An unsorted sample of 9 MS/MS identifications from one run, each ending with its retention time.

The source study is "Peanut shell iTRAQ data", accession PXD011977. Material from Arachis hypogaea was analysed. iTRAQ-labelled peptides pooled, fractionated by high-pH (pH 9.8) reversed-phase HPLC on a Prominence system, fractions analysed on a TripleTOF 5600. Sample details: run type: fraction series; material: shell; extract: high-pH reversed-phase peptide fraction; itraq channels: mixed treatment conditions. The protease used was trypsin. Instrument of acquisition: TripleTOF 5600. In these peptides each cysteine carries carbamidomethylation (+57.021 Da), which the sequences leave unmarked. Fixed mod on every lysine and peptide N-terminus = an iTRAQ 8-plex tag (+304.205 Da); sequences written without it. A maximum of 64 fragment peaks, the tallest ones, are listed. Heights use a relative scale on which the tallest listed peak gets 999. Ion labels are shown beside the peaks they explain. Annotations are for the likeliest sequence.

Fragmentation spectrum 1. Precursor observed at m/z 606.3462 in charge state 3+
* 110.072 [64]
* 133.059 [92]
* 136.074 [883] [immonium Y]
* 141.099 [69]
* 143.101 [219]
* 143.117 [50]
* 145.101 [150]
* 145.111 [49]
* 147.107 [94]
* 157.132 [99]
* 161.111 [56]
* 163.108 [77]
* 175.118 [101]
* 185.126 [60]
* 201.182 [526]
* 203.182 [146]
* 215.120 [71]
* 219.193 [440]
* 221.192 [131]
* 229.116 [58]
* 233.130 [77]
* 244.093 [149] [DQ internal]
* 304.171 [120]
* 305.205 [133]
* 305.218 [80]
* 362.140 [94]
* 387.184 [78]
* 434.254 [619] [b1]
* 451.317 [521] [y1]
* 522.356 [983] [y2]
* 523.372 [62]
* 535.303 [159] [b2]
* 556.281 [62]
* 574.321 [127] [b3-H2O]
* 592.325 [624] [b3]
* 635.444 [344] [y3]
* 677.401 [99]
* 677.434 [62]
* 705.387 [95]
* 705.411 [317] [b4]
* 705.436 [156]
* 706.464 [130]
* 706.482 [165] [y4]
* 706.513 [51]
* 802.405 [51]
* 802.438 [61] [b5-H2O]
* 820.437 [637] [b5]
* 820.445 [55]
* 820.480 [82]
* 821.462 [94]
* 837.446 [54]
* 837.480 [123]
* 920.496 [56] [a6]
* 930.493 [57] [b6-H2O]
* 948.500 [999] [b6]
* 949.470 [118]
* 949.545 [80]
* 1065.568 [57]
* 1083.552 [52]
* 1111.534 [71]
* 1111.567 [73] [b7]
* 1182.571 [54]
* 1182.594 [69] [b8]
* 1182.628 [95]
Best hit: ETGLDQYAIAK
Assignment confidence: high, 99%
Competing matches: none found
Elution time: 19.1 minutes

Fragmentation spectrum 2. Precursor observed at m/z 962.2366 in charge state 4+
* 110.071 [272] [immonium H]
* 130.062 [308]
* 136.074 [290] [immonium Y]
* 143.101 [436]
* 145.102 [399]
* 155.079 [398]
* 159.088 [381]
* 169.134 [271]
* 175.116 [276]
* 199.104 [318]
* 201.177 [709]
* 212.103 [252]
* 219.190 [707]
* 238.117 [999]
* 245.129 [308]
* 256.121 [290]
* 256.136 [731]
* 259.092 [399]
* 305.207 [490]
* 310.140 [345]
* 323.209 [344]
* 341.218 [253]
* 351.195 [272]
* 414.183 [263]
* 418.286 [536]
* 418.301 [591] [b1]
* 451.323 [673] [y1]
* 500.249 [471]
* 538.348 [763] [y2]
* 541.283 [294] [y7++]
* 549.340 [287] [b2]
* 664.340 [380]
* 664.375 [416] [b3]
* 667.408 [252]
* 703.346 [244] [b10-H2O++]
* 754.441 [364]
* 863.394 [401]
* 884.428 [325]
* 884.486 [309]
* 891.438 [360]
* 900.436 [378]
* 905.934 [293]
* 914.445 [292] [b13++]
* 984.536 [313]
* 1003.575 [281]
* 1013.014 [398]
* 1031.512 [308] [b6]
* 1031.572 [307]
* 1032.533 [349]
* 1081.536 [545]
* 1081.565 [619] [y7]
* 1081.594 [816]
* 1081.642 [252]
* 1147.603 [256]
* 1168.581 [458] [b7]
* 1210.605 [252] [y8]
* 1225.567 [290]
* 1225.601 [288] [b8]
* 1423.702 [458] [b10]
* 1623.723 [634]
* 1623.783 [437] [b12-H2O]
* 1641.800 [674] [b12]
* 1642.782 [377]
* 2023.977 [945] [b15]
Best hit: LMDYGFHGPTMSWPVPGTLMIEPTESESK
Assignment confidence: high, 99%
Competing matches: none found
Elution time: 54.4 minutes

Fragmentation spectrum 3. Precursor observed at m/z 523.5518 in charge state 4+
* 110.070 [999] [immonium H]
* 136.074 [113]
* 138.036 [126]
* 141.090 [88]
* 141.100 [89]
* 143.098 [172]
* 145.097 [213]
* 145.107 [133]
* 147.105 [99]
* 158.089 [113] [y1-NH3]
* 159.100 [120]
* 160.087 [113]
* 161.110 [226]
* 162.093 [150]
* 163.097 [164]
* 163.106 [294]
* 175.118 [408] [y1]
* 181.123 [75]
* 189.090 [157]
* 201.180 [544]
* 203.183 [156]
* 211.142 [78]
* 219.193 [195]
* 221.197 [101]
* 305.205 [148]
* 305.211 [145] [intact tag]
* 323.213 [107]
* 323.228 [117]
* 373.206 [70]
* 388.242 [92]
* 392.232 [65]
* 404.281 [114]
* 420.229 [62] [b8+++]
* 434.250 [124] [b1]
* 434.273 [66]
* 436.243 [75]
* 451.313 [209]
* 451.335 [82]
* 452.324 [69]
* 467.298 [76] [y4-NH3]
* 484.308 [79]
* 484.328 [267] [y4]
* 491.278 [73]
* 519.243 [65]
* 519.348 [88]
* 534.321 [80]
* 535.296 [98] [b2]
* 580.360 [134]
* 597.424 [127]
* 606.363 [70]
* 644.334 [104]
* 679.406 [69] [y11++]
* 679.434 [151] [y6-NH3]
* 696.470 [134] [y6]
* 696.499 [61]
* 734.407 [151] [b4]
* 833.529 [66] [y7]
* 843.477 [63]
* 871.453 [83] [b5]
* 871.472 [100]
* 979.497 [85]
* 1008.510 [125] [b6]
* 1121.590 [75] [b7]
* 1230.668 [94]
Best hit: ETAQHHLHHVLPLVR
Assignment confidence: high, 99%
Competing matches: none found
Elution time: 8.3 minutes

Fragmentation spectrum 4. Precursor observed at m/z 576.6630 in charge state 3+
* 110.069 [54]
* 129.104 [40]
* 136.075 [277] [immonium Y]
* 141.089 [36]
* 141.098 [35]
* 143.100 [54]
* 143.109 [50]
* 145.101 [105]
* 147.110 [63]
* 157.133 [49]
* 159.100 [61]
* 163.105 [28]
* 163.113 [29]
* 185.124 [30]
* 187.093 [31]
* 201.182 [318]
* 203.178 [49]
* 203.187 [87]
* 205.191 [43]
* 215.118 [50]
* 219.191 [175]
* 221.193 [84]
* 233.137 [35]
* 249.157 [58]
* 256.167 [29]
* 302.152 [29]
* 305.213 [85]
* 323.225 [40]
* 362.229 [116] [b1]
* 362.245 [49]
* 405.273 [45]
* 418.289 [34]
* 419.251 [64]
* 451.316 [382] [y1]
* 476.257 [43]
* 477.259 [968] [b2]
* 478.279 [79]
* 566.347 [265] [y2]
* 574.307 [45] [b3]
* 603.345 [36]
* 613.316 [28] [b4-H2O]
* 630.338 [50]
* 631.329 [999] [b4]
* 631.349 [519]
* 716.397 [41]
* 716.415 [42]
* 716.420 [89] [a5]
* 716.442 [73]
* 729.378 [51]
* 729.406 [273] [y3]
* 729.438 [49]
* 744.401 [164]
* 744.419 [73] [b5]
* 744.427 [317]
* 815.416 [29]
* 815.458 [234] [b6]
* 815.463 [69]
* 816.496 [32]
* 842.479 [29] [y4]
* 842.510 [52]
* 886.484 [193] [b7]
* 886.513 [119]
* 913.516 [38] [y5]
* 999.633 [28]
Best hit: GDPGIAALYDK
Assignment confidence: high, 99%
Competing matches: none found
Elution time: 23.2 minutes

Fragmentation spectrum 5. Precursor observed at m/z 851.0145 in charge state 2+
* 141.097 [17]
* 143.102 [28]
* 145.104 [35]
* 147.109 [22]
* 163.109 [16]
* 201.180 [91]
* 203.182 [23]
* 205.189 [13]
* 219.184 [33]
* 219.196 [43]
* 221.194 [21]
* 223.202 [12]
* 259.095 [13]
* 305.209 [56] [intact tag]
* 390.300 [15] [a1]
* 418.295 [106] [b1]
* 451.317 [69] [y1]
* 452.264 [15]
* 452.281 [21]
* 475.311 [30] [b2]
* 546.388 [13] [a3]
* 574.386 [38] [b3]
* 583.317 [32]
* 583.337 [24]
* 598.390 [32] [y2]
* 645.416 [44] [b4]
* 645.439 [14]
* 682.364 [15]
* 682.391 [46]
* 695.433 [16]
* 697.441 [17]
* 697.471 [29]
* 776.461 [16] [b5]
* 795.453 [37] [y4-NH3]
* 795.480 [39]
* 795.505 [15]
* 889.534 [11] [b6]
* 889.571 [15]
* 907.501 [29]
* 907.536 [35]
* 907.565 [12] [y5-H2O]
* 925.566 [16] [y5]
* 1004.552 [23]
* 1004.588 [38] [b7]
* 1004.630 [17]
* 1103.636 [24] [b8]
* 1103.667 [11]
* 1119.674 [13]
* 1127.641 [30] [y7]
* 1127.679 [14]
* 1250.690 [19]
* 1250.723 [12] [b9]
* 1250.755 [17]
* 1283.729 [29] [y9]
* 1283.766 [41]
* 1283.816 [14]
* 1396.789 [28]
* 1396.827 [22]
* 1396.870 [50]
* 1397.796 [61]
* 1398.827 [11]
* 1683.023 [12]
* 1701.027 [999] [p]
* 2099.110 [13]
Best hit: IGVAMLDVFK
Assignment confidence: high, 99%
Competing matches: none found
Elution time: 53.3 minutes

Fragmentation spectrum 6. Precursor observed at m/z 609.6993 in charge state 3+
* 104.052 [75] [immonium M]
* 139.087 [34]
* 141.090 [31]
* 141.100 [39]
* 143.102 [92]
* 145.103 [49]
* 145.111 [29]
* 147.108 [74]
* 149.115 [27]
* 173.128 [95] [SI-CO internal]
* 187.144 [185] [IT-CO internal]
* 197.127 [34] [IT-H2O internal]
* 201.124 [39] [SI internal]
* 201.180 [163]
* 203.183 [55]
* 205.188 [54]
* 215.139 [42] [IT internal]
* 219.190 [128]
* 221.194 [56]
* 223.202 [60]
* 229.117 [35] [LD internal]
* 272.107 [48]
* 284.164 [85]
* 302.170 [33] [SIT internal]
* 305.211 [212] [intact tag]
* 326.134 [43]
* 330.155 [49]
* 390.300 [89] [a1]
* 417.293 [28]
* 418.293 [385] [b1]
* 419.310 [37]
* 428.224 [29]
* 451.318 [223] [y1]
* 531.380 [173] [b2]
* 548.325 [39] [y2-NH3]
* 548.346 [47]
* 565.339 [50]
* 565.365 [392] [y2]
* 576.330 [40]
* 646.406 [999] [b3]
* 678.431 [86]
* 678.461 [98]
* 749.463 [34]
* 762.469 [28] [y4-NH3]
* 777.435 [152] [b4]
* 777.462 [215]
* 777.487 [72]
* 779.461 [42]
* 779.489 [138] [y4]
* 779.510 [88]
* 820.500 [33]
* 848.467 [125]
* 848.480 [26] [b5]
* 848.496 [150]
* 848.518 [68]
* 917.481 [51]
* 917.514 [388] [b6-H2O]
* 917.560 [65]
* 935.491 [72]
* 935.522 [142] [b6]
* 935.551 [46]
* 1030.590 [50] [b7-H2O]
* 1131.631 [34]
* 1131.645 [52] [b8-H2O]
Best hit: ILDMASITLNK
Assignment confidence: high, 99%
Competing matches: none found
Elution time: 48.1 minutes

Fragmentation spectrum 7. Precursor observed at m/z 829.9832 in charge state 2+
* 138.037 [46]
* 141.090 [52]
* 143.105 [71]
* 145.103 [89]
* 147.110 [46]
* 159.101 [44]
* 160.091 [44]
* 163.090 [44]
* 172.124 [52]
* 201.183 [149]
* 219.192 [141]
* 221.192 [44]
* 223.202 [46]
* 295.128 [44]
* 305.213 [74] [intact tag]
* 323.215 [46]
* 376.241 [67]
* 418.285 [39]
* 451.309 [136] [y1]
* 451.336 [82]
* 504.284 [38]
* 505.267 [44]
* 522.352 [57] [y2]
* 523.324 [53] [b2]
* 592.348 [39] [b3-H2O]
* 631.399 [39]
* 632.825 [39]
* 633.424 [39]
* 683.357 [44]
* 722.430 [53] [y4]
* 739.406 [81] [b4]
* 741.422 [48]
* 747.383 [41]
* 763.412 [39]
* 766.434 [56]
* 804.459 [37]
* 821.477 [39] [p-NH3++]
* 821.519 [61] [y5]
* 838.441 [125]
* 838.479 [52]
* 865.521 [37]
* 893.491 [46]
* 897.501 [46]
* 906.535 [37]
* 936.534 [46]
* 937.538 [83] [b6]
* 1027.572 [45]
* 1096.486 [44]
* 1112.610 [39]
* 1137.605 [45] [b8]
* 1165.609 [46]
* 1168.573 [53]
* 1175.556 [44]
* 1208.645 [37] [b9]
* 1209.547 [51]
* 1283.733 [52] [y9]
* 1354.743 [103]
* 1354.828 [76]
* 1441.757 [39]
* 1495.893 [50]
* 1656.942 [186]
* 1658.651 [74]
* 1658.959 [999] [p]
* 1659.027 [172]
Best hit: AFSEVVAEAK
Assignment confidence: high, 99%
Competing matches: none found
Elution time: 27.8 minutes

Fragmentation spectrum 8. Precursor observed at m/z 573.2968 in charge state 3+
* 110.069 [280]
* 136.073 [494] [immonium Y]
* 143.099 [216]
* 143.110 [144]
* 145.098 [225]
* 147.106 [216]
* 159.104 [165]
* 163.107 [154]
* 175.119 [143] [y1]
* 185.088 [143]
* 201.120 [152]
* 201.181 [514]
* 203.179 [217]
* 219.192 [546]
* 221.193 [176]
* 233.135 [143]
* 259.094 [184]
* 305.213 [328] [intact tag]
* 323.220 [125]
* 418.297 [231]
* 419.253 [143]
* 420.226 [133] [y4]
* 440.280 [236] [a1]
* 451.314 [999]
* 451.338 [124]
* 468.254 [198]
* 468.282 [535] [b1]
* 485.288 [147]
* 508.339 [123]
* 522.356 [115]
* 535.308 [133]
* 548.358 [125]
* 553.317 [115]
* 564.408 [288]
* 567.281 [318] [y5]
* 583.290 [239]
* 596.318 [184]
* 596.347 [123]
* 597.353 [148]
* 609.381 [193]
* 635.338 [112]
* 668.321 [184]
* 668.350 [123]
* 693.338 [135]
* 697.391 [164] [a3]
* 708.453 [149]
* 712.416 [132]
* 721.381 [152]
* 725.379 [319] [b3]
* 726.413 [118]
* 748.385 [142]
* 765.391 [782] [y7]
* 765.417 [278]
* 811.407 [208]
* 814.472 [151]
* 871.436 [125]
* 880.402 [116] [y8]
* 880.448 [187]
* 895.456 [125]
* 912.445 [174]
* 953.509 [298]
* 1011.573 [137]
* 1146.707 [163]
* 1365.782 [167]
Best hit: YQELDPTFSGTR
Assignment confidence: high, 99%
Competing matches: none found
Elution time: 23.4 minutes

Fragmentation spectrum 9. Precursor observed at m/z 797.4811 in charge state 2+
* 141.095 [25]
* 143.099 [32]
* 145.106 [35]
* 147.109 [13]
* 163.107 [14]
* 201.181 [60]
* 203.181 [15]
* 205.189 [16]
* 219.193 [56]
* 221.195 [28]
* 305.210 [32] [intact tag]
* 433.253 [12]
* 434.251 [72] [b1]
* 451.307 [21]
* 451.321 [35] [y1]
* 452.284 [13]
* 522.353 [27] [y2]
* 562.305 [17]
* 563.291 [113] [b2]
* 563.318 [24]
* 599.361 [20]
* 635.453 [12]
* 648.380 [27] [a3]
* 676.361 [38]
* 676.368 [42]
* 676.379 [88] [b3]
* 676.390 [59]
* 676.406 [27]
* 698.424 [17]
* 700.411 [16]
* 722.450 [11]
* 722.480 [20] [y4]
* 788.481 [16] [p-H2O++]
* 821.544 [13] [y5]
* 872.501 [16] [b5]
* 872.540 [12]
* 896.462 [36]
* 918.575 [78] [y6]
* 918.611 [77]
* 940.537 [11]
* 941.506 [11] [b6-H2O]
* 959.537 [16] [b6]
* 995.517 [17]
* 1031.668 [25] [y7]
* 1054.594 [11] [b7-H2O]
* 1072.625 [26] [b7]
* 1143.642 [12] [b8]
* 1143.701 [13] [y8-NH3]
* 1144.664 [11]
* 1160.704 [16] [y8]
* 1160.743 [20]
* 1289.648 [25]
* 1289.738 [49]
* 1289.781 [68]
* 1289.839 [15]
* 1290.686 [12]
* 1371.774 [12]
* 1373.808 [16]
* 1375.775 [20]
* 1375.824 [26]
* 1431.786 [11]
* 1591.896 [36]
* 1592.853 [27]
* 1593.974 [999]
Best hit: EELPVSLAK
Assignment confidence: high, 99%
Competing matches: none found
Elution time: 22.1 minutes